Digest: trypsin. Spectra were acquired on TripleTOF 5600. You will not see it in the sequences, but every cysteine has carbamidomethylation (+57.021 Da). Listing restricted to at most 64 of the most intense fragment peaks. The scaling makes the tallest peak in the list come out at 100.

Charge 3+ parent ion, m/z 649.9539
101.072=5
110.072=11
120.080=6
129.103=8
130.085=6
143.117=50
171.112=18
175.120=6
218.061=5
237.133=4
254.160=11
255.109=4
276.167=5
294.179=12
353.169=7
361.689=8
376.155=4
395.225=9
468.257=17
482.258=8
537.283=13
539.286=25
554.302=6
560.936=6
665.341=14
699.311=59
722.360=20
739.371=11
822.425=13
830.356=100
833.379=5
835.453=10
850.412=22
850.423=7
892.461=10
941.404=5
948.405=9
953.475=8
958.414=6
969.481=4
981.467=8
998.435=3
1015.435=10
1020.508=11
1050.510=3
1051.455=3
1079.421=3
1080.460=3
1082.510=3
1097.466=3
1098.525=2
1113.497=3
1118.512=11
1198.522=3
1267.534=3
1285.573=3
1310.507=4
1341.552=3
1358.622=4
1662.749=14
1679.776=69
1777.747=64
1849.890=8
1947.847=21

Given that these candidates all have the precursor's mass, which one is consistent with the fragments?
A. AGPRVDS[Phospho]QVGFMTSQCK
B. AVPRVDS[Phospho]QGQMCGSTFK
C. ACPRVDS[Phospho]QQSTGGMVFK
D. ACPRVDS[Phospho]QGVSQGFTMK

AVPRVDS[Phospho]QGQMCGSTFK, labeled B. In terms of matched b and y ions, the counts are 1 for A, 12 for B, 5 for C and 2 for D.

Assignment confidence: high, 99%
Ion assignments: 294.179 = y2, 395.225 = y3, 482.258 = y4, 539.286 = y5, 699.311 = y6, 830.356 = y7, 958.414 = y8, 1015.435 = y9, 1310.507 = y11, 1777.747 = y15, 171.112 = b2, 1118.512 = b10, 129.103 = y1-H2O, 130.085 = y1-NH3, 941.404 = y8-NH3, 1679.776 = y15-H3PO4, 835.453 = b8-H3PO4, 892.461 = b9-H3PO4, 1020.508 = b10-H3PO4, 143.117 = a2, 1947.847 = precursor, 218.061 = CG internal, 254.160 = PR internal, 468.257 = PRVD internal, 101.072 = imm. Q, 120.080 = imm. F